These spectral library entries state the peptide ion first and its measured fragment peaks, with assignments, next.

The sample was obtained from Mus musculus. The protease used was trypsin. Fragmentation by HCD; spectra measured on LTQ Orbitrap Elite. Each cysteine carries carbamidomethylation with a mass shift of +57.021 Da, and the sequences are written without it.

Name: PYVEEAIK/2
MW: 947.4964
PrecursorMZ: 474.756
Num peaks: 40
120.080 100
127.086 19
129.101 27 y1-H2O
130.085 27 y1-NH3
136.075 23 imm. Y
143.080 16
147.112 37 y1
155.080 21
157.132 12
158.092 15
159.076 22
171.075 32
175.118 87
187.070 30
187.143 11
201.122 13
226.118 12
229.117 17
233.127 71 a2
235.143 13
258.108 15
260.195 22 y2
261.122 32 b2
301.185 11
330.128 18 int EEA
331.233 12 y3
338.178 11
358.159 13 int VEE
369.197 13
429.195 23 int VEEA
446.232 20
457.203 25
517.269 27
577.273 13
589.314 14 y5
687.369 17
688.381 35 y6
802.396 12 b7
814.390 25
851.446 34 y7
Confidence in the match: 0.99

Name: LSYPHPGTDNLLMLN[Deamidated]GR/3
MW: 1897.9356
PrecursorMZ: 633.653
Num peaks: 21
110.071 13 imm. H
120.081 26
129.103 17
134.199 12
136.075 53 imm. Y
151.894 13
175.119 22 y1
181.531 42
217.082 15 int TD
232.141 97 y2
235.120 26 int PH
313.014 19
347.170 31 y3
460.253 45 y4
591.292 100 y5
704.374 50 y6
1082.491 34 b10
1167.577 31
1195.554 23
1301.655 33 y12
1864.874 17
Confidence in the match: 0.99

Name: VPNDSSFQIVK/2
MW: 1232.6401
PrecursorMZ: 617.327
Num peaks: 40
120.080 22 imm. F
129.102 20 y1-H2O
130.086 32 y1-NH3
147.112 57 y1
167.081 17
169.133 30 a2
181.529 9
184.107 18 int PN-CO
197.128 17 b2
212.103 48 int PN
230.077 9 int ND
245.131 10
246.181 37 y2
276.134 25 int FQ
327.130 42 int PND
358.215 10
359.264 17 y3
363.167 13 int SFQ
414.162 14 int PNDS
476.253 11 int SFQI
487.322 15 y4
501.196 9 int PNDSS
565.226 11
567.794 47 y10++
634.393 17 y5
648.268 12
665.290 10
721.426 24 y6
758.310 9
759.306 10
776.322 26
792.356 9
808.458 43 y7
875.395 15 b8
889.404 12
923.484 57 y8
988.469 9 b9
1020.499 13 y9-NH3
1037.527 100 y9
1134.581 15 y10
Confidence in the match: 0.99

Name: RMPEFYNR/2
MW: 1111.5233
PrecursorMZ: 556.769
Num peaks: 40
110.071 15
112.087 21 imm. R-NH3
115.086 13
120.080 19 imm. F
129.102 15
136.075 38 imm. Y
147.113 11
155.082 14
157.108 18 y1-H2O
158.092 19 y1-NH3
171.076 20
175.119 76 y1
181.529 9
197.103 24
201.105 10
214.131 10
226.119 17
227.102 14 int PE
243.127 38
255.108 12
260.154 14 a2
271.121 11 b2-NH3
272.135 13 y2-NH3
288.149 15 b2
312.167 12
372.224 100
514.244 29 b4
548.257 36 p-NH3++
599.297 25 y4
615.316 21
633.318 11 a5
661.315 23 b5
796.392 12
808.366 11 y6-NH3
824.376 14 b6
825.389 65 y6
898.473 26
938.430 15 b7
956.434 34 y7
1053.489 14
Confidence in the match: 0.99